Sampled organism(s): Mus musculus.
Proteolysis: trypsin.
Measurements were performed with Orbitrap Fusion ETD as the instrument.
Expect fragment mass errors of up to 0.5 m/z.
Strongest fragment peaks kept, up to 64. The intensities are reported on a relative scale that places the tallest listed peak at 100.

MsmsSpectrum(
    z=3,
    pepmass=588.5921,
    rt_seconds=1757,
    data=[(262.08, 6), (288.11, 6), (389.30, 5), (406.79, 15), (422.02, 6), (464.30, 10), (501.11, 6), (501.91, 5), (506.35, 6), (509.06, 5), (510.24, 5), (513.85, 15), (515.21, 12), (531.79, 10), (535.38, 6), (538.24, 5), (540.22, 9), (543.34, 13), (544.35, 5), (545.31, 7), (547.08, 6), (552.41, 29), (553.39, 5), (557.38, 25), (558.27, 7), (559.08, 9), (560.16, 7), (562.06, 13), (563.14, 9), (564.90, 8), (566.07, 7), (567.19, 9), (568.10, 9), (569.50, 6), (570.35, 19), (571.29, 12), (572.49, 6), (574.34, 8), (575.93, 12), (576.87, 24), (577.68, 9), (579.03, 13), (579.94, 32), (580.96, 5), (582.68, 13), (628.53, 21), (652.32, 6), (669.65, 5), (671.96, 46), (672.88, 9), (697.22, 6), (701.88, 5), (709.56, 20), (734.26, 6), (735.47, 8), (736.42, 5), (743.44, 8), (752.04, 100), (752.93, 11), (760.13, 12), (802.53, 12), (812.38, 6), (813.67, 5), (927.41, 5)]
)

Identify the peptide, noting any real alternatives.
C[Carbamidomethyl]TC[Carbamidomethyl]SAASVDC[Carbamidomethyl]HGLGLR
Reliability: 0.99

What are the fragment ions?
m/z 288.11: y2
m/z 515.21: y5
m/z 652.32: y6
m/z 812.38: y7
m/z 406.79: y7^2
m/z 927.41: y8
m/z 464.30: y8^2
m/z 513.85: y9^2
m/z 557.38: y10^2
m/z 628.53: y12^2
m/z 671.96: y13^2
m/z 752.04: y14^2
m/z 802.53: y15^2
m/z 262.08: b2
m/z 422.02: b3
m/z 509.06: b4
m/z 579.94: b5
m/z 582.68: prec-H2O^3
m/z 580.96: b5 M+1

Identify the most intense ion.
m/z 752.04 = y14^2; the last 14 residues (CSAASVDCHGLGLR), charge 2+.